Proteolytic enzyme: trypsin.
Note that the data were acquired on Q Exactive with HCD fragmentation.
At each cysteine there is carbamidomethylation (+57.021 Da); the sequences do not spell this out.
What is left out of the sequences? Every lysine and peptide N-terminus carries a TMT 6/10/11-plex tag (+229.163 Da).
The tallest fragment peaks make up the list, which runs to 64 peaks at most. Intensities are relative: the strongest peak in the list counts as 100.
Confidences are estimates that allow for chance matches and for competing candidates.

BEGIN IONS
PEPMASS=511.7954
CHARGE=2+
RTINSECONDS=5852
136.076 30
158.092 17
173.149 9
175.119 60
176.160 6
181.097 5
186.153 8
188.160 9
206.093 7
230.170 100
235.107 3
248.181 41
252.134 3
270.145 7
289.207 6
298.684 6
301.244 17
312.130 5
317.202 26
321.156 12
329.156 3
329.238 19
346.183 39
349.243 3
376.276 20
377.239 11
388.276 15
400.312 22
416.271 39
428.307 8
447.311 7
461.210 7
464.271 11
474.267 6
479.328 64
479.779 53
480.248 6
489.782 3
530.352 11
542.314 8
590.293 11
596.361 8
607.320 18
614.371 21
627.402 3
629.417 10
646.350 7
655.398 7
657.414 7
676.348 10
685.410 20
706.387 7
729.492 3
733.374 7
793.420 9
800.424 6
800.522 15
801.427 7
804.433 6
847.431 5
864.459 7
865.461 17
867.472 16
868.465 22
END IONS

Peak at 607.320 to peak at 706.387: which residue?
Observed difference: 99.067. Matching residue: valine (V). Residue mass: 99.068.

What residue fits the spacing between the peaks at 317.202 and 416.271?
Delta = 99.069; match: valine (V) (residue mass 99.068).

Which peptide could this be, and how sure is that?
SVPTAYR
Chance of being right: 95%

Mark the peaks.
y1 +R (175.119), y5 (607.320), y6 +V (706.387), b1 +S (317.202), b2 +V (416.271), b4 +PT (614.371), b5 +A (685.410), y1-NH3 (158.092), y2-NH3 (321.156), y5-NH3 (590.293), b4-H2O (596.361), a1 (289.207), a2 (388.276), a5 (657.414), internal-PTA-H2O (252.134), internal-PTA (270.145), Y immonium (136.076), cleaved tag (230.170)

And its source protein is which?
Splicing factor, suppressor of white-apricot homolog (SFSWAP, Q12872), residues 824 to 830.

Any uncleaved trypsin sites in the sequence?
None present.